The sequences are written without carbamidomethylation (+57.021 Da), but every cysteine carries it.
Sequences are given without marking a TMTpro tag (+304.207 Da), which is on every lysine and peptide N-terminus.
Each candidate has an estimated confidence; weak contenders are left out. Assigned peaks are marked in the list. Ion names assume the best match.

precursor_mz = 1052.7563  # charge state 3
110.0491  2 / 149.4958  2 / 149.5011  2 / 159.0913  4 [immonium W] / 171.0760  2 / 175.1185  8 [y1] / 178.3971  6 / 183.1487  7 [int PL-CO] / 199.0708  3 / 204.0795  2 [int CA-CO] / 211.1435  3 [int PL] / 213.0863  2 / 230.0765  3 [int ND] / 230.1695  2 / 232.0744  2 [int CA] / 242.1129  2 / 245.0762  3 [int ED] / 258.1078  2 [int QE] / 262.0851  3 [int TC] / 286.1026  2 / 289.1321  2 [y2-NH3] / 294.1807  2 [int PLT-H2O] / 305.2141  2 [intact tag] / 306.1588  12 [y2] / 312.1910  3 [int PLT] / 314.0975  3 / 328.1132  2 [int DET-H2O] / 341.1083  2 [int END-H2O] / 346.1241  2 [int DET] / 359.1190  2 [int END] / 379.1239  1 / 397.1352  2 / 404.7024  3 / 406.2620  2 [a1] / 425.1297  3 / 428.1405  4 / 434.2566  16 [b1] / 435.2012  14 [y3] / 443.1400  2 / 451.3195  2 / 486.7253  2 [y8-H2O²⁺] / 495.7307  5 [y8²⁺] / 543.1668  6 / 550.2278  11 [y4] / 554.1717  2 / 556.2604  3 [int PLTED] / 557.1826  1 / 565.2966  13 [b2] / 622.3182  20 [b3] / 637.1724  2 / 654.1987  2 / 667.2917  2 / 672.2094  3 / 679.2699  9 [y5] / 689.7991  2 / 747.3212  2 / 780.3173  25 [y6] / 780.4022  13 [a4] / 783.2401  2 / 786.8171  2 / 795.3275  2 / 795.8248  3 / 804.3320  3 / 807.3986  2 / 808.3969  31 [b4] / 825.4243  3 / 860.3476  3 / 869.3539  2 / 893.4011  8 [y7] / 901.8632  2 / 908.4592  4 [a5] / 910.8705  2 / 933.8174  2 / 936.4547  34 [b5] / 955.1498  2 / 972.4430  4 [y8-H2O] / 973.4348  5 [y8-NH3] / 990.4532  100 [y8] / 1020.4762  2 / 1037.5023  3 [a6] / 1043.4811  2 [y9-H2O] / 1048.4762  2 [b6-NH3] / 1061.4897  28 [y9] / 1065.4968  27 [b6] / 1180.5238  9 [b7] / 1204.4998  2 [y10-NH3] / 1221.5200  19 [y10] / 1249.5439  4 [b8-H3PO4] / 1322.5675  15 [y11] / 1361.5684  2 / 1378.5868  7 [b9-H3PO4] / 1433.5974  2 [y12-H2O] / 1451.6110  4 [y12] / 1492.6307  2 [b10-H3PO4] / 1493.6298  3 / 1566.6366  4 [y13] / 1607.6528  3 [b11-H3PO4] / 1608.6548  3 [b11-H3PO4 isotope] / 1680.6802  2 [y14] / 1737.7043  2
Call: EMGWQEDS[Phospho]ENDETCAPLTEDEMR (confidence 99%)
PTMs: phosphorylation on S8 | Mass error: +3.3 ppm | Share of listed intensity explained: 84% | Backbone bonds with an ion: 21 of 22 | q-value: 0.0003 | Organism: Homo sapiens | Precursor neutral mass: 3155.247 Da | Order not fixed by the main ion series: S8-E9

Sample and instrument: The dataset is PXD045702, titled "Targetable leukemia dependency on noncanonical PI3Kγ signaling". The biological material was derived from Homo sapiens. Sample details: extract: phosphopeptide enrichment (Fe-NTA). Digestion: trypsin. Measured on Orbitrap Fusion Lumos (HCD).